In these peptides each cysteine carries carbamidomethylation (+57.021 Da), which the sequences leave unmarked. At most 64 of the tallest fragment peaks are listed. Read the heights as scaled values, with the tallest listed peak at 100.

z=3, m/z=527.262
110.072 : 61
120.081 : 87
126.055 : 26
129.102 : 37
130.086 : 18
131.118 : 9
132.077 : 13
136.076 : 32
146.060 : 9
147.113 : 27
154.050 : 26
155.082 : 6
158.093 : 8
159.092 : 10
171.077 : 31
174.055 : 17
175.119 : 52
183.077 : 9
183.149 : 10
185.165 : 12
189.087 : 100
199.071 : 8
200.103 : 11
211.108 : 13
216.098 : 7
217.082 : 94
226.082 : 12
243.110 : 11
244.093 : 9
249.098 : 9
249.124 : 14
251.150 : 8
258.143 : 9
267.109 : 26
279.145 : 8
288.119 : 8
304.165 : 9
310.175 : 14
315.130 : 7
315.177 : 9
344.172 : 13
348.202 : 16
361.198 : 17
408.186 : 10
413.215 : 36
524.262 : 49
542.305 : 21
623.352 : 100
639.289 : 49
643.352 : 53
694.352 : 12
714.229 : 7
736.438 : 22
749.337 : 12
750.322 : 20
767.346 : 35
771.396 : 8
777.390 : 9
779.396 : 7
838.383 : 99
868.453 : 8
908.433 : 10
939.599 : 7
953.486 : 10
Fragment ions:
110.07  imm(H)
129.10  y(1)-H2O
130.09  y(1)-NH3
147.11  y(1)
226.08  b(2)-NH3
243.11  b(2)
258.14  y(2)-H2O
413.22  y(3)
623.35  y(5)
714.23  b(7)-NH3
736.44  y(6)
Assignment: NQDSNDGIIPIHEK
ID confidence: 0.90
PTMs: none | Intensity explained: 22% | From protein: Zinc finger protein Xfin (LOC118273713, A0A9R0DB74) | Observed mass: 1578.764 Da

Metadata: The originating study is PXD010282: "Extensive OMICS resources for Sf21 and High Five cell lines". The study's record names Spodoptera frugiperda and Trichoplusia ni. The sample: strain: Sf21; material: cells; extract: tryptic peptides, high pH reversed-phase prefractionated; method: MaxQuant Andromeda peak list, HCD FTMS. Digestion was done with trypsin. Multiply charged fragments may be listed at their singly charged m/z, since the data were charge-deconvoluted.